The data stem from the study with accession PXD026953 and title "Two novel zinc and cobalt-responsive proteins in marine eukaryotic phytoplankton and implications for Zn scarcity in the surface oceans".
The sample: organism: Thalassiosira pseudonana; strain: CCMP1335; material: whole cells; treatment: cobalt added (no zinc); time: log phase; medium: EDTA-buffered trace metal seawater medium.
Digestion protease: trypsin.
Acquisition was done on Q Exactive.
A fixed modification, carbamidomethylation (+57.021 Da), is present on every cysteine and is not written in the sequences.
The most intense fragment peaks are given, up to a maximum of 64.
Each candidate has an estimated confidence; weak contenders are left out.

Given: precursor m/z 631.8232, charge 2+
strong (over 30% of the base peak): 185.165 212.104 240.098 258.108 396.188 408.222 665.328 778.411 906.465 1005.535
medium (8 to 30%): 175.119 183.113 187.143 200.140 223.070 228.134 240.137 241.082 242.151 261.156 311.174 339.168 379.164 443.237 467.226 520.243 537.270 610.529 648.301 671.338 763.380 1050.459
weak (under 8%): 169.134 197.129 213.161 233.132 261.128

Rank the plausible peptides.
EQVGALQEFNK
Reliability: secure
Lower-ranked matches: nothing close

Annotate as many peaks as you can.
200.14 int(QV-CO)
228.13 int(QV)
240.10 b2-H2O+
241.08 b2-NH3+
242.15 int(LQ)
258.11 b2+
261.16 y2+
339.17 b3-H2O+
396.19 b4-H2O+
408.22 y3+
467.23 b5-H2O+
520.24 y4-NH3+
537.27 y4+
648.30 y5-NH3+
665.33 y5+
778.41 y6+
906.47 y8+
1005.54 y9+

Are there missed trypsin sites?
The peptide contains none.

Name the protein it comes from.
EF-hand domain-containing protein (THAPS_23452, B5YMV4, Thalassiosira pseudonana), residues 101 to 111.

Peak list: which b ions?
b2.

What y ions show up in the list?
y2, y3, y4, y5, y6, y8 and y9.